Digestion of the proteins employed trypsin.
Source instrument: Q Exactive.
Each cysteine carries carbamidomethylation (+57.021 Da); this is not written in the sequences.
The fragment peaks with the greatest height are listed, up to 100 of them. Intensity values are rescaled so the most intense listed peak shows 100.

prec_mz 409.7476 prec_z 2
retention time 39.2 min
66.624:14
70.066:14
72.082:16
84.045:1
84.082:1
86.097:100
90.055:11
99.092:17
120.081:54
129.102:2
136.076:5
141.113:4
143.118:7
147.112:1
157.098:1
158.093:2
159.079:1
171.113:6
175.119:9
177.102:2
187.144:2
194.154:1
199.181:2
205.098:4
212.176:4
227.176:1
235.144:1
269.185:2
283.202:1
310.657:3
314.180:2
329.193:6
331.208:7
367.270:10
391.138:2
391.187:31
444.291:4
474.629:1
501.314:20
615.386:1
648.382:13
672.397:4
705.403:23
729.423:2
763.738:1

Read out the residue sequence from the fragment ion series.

Converting the precursor at m/z 409.7476 (2+) to neutral mass gives 817.481 Da.

y ions, from the C-terminus, starting at water plus a proton (19.018):
y1 175.119: +156.101 = R
y ion 331.208: +156.089 = perhaps R, or G + V (order unknown)
y ion 444.291: +113.083 = L/I
y ion 501.314: +57.023 = G
y ion 648.382: +147.068 = F
y ion 705.403: +57.021 = G
From the last y ion to the intact peptide (MH+): 113.08 = L/I

Result: LGFGL(156.089 Da)R, incomplete where a mass is shown. Read L as L or I.

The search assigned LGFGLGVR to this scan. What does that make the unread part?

156.089 Da is GV, whose residues add up to 156.090.
Calculated mass 817.481 Da; observed 817.481 Da.

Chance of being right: 99%
Ion assignments: 72.08 imm. V | 86.10 imm. L/I | 120.08 imm. F | 129.10 int. GV-28 | 143.12 a2 | 157.10 int. GV | 158.09 y1-17 | 171.11 b2 | 175.12 y1 | 177.10 int. GF-28 | 205.10 int. GF | 314.18 y3-17 | 331.21 y3 | 444.29 y4 | 501.31 y5 | 648.38 y6 | 705.40 y7